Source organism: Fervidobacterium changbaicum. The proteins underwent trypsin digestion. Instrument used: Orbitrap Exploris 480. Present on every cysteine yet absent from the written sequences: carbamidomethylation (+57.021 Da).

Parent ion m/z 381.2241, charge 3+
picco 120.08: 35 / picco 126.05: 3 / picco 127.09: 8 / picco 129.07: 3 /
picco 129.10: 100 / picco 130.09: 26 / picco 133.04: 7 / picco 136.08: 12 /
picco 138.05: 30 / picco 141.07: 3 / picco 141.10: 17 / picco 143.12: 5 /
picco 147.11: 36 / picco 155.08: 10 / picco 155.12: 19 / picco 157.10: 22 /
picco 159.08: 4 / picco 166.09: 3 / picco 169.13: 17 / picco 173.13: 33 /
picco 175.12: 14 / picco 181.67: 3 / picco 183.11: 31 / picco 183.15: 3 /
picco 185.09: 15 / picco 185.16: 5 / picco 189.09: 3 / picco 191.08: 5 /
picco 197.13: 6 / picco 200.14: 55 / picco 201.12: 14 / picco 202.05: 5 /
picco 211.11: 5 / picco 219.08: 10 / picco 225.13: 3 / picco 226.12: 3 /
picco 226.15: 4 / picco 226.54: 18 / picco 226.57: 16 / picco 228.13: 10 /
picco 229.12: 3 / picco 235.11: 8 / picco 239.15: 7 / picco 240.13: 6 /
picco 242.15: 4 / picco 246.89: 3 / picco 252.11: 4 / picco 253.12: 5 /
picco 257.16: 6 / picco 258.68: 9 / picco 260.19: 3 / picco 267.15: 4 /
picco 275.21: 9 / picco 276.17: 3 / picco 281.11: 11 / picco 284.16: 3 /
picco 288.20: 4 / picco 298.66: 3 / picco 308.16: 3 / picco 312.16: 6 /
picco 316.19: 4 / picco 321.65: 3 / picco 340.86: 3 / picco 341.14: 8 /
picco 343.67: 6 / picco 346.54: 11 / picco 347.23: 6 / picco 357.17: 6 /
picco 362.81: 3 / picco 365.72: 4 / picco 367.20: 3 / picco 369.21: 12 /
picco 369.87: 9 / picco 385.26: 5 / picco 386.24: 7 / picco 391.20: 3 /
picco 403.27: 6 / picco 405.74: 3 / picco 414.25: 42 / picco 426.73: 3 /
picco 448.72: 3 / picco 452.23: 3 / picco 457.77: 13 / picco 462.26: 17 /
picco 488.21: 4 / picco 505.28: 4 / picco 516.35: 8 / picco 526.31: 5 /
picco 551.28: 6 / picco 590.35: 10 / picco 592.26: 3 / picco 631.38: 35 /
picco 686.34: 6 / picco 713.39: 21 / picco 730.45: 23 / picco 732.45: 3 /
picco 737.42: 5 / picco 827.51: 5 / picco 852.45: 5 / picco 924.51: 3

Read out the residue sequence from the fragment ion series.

At charge 3+, a precursor m/z of 381.2241 gives a neutral mass of 1140.650 Da.

y series read C-terminus first; origin at water plus a proton (19.018):
y1 147.11: +128.09 = K
y2 275.21: +128.10 = K
y3 403.27: +128.06 = Q
y4 516.35: +113.08 = L/I
y5 631.38: +115.03 = D
y6 730.45: +99.07 = V
y7 827.51: +97.06 = P
Last y ion to MH+: 314.15 = possibly Q + W (order not shown)

Result: <gap 314.15>PVDLQKK, incomplete where a mass is shown. Any L could be I.

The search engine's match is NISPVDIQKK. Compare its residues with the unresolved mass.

Gap 314.15 -> NIS (314.159)
The whole peptide comes to 1140.650 Da, against 1140.650 measured.

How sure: 0.99
Peak annotations: y1 = 147.11, y2 = 275.21, y3 = 403.27, y4 = 516.35, y4²⁺ = 258.68, y5 = 631.38, y5²⁺ = 316.19, y6 = 730.45, y6²⁺ = 365.72, y7 = 827.51, y7²⁺ = 414.25, y8²⁺ = 457.77, b2 = 228.13, y1-H2O = 129.10, y1-NH3 = 130.09, y3-H2O = 385.26, y3-NH3 = 386.24, y7-NH3²⁺ = 405.74, b2-NH3 = 211.11, a2 = 200.14, int SPV = 284.16, int PVD = 312.16